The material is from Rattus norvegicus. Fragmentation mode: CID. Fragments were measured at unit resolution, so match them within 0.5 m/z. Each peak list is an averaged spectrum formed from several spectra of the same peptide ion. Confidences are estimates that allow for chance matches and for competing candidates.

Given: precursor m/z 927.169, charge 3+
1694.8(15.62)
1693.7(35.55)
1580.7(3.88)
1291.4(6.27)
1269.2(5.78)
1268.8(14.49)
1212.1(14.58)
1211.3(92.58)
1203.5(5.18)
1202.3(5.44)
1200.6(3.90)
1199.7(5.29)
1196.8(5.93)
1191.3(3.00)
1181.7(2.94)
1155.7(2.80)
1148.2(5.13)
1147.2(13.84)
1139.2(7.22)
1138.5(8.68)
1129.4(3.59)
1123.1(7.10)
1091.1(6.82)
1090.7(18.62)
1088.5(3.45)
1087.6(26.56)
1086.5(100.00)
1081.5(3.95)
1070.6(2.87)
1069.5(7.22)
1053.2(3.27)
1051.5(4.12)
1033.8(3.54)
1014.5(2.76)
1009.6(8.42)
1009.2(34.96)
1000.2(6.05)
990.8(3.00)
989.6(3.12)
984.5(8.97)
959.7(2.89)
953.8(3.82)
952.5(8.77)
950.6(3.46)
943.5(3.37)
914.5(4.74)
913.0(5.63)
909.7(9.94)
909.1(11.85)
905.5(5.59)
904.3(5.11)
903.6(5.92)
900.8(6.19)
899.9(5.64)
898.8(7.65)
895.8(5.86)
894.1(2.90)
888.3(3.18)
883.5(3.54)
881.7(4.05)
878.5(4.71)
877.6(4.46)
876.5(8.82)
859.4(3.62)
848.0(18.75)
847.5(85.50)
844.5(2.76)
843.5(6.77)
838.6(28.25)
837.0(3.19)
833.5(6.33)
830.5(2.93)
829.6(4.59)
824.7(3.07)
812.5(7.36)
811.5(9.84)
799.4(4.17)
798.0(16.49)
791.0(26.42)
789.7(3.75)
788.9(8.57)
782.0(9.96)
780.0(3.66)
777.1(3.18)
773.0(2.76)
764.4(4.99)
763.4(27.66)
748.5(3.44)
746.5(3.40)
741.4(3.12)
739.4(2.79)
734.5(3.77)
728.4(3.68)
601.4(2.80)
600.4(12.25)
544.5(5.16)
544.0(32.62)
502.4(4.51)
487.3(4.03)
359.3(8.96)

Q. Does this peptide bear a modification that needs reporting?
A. None to report.

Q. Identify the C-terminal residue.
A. K (lysine).

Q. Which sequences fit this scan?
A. VVSLDESFHPLNELIPLLYIQDPK (prob. 99%)

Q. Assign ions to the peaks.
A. y3 359.3, y4 487.3, y9 2+ 544.0, y5 600.4, y5 isotope 601.4, b13 2+ 734.5, y6 763.4, y6 isotope 764.4, b14-H2O 2+ 782.0, b14 2+ 791.0, b15-H2O 2+ 838.6, b15 2+ 847.5, y7 876.5, y15 2+ 883.5, b17 2+ or y16 2+ 952.5, y8 989.6, b18 2+ 1009.2, b9 1014.5, y9 1086.5, y9 isotope 1087.6, b19 2+ 1090.7, b20-H2O 2+ or b20-NH3 2+ 1138.5, b20 2+ 1147.2, y10-H2O 1181.7, y20 2+ 1191.3, y10 1199.7, y10 isotope 1200.6, b21 2+ 1211.3, b22 2+ 1268.8, y22 2+ 1291.4, b14 1580.7, b15 1693.7, b15 isotope 1694.8

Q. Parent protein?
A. Alpha-2-macroglobulin (A2m, P06238), residues 151 to 174.

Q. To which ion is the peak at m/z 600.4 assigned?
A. m/z 600.4 is y5: the last 5 residues (IQDPK), charge 1+.

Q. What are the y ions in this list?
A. y3, y4, y5, y6, y7, y8, y9, y10, y15, y20 and y22.